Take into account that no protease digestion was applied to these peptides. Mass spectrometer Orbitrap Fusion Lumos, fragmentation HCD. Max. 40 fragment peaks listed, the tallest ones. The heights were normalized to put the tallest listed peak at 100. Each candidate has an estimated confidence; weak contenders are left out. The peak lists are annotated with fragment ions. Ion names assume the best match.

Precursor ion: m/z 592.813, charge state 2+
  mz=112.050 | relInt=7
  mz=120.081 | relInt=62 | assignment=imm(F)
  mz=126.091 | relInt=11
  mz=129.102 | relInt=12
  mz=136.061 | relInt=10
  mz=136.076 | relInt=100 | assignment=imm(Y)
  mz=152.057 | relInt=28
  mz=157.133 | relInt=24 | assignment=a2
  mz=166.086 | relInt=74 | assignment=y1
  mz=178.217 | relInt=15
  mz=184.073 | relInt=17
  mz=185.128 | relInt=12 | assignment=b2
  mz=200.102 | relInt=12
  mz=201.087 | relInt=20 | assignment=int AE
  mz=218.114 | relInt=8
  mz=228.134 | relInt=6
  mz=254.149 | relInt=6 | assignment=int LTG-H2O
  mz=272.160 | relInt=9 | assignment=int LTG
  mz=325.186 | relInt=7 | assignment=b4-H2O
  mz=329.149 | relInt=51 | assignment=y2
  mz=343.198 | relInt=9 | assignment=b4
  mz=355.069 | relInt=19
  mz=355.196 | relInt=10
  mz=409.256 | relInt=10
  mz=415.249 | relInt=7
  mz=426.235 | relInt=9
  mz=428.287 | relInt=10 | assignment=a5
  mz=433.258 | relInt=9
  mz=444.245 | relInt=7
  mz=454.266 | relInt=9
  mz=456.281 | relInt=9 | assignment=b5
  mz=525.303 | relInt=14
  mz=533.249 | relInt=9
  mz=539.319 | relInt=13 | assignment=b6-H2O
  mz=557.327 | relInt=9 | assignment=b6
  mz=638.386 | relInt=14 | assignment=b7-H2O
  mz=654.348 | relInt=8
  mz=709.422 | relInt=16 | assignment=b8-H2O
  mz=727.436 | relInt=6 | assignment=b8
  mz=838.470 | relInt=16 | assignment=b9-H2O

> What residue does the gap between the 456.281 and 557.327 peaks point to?
Spacing 101.046 -> threonine (T), residue mass 101.048.

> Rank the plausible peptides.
{"ALTGLTVAEYF": 0.99}

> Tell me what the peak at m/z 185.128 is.
m/z 185.128 is b2: the first 2 residues (AL), charge 1+.

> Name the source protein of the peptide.
ATP synthase F(1) complex subunit beta, mitochondrial (ATP5F1B, P06576), residues 283 to 293.